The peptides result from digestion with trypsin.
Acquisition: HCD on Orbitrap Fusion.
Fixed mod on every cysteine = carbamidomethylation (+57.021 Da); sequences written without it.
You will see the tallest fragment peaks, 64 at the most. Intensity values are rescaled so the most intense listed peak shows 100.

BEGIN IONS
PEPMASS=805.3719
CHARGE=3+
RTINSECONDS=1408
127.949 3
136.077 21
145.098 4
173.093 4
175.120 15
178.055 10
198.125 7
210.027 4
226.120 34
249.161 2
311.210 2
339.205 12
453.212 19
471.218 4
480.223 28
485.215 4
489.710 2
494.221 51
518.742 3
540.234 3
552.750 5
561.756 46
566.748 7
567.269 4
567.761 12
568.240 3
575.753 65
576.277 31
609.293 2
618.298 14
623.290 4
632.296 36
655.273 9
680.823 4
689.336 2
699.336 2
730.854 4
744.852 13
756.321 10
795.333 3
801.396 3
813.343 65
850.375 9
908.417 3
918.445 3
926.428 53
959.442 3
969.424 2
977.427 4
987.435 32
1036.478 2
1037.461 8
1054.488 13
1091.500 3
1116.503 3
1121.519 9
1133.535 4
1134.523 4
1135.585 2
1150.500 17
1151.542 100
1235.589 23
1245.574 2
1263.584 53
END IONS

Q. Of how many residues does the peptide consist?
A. Residue count: 21.

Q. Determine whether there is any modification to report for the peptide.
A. No, none.

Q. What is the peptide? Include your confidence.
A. ATGSFDRDHYLPQLGTSDYDR, secure

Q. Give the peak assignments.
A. 175.12 is y1, 453.21 is y3, 568.24 is y4, 655.27 is y5, 756.32 is y6, 813.34 is y7, 926.43 is y8, 1054.49 is y9, 1151.54 is y10, 576.28 is y10²⁺, 918.45 is y15²⁺, 1121.52 is y19²⁺, 173.09 is b2, 850.38 is b8, 987.44 is b9, 494.22 is b9²⁺, 1150.50 is b10, 575.75 is b10²⁺, 1263.58 is b11, 632.30 is b11²⁺, 680.82 is b12²⁺, 744.85 is b13²⁺, 801.40 is b14²⁺, 795.33 is y7-H2O, 908.42 is y8-H2O, 1036.48 is y9-H2O, 1037.46 is y9-NH3, 518.74 is y9-H2O²⁺, 1133.54 is y10-H2O, 1134.52 is y10-NH3, 567.27 is y10-H2O²⁺, 567.76 is y10-NH3²⁺, 969.42 is b9-H2O, 485.22 is b9-H2O²⁺, 566.75 is b10-H2O²⁺, 1245.57 is b11-H2O, 623.29 is b11-H2O²⁺, 145.10 is a2, 959.44 is a9, 1235.59 is a11, 198.13 is internal PQ-CO, 226.12 is internal PQ, 339.21 is internal LPQ, 136.08 is immonium Y

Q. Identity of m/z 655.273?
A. m/z 655.273: y5, the last 5 residues (SDYDR), charge 1+.

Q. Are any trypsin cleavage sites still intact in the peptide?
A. 1, after R7.